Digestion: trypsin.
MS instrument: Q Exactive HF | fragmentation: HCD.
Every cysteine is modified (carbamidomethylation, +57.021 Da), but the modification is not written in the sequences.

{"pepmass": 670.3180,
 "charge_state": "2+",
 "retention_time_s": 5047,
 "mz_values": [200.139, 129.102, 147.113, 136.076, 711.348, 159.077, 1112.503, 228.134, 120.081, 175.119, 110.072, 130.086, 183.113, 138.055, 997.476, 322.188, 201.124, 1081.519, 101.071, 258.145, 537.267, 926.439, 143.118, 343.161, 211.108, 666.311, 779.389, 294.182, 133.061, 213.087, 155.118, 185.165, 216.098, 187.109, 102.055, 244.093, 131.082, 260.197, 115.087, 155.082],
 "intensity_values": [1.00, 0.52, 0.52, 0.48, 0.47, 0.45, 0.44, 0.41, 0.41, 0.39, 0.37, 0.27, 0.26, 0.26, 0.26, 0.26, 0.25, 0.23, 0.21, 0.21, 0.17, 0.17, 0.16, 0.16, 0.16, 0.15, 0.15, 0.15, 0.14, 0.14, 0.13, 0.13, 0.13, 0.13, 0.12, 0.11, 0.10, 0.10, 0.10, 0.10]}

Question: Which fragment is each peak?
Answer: 175.119 [y1 +R] | 322.188 [y2 +F] | 711.348 [y5 +PYE] | 926.439 [y7 +NT] | 997.476 [y8 +A] | 1112.503 [y9 +D] | 228.134 [b2 +NL] | 343.161 [b3 +D] | 211.108 [b2-NH3] | 200.139 [a2] | 216.098 [internal NT] | 102.055 [imm. E] | 120.081 [imm. F] | 136.076 [imm. Y]

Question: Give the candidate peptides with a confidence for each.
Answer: NLDANTPYEFR, 99%